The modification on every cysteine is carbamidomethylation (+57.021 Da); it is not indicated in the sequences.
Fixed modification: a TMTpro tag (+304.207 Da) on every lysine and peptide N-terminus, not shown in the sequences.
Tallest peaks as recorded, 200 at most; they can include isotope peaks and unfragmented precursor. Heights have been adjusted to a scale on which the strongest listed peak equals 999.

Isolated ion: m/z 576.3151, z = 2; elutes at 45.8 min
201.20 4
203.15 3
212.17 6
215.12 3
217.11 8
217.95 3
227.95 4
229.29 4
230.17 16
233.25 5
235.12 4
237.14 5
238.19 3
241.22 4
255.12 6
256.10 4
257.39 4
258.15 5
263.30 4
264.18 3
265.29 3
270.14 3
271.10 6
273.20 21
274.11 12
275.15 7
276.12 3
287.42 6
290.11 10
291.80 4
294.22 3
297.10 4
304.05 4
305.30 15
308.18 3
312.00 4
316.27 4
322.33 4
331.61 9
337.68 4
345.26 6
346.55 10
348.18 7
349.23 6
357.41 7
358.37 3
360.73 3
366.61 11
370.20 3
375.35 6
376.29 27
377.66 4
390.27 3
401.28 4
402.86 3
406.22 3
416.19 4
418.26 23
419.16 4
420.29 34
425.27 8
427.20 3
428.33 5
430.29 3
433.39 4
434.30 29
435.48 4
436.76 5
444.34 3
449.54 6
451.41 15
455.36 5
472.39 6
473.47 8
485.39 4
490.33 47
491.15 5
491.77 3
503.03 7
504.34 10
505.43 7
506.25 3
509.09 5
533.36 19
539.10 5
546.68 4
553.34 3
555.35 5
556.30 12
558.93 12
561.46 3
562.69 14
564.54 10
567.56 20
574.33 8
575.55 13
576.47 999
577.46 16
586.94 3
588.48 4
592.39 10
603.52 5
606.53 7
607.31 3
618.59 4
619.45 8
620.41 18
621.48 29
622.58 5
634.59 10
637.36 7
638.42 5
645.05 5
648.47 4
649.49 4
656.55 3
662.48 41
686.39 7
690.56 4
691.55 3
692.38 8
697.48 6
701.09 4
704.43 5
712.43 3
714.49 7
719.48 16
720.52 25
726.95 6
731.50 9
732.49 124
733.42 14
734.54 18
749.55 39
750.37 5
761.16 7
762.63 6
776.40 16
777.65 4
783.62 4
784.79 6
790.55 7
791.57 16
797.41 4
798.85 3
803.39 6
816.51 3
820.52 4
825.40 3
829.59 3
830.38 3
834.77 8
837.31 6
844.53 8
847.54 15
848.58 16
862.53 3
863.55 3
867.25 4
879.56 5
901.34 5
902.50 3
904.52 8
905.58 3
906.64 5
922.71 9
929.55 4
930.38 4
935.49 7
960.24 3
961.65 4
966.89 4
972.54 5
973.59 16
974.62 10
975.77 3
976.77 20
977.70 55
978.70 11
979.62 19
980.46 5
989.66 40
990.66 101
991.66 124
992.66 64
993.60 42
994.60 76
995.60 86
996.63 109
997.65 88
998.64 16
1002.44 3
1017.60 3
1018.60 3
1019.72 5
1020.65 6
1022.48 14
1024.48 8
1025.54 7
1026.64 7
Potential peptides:
1. DLESLDR (fairly confident, 95%)
Modifications: only the fixed ones
Mass error: +0.2 ppm
Intensity explained: 14%
Bonds covered: 6 of 6
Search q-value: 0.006
Protein match: Laminin subunit beta-3 (LAMB3, Q13751)
Position in protein: 681-687
Organism: Homo sapiens
Measured neutral mass: 1150.616 Da
Matched peaks: y2-NH3 (273.20); y2 (290.11); b1 (420.29); y4-H2O (472.39); y4 (490.33); y4 iso1 (491.15); b2 (533.36); parent-H2O++ (567.56); b3 (662.48); y6-H2O (714.49); b4-H2O (731.50); y6 (732.49); y6 iso1 (733.42); b4 (749.55); b4 iso1 (750.37); b5-H2O (844.53); b5 (862.53); b6 (977.70); b6 iso1 (978.70)

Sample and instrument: The sample under study is from Homo sapiens. The study examines how oxidative stress triggers dynein-driven perinuclear clustering of organelles and whether this changes dynein's protein interactions. Dynein was immunoprecipitated from human cells under oxidative stress and control conditions, and co-precipitated proteins were quantified by TMT multiplexing. Proteins were cut into peptides with trypsin. Tandem mass spectra were obtained on Orbitrap Eclipse by means of HCD fragmentation. MS2 resolution: low (0.5 m/z tolerance).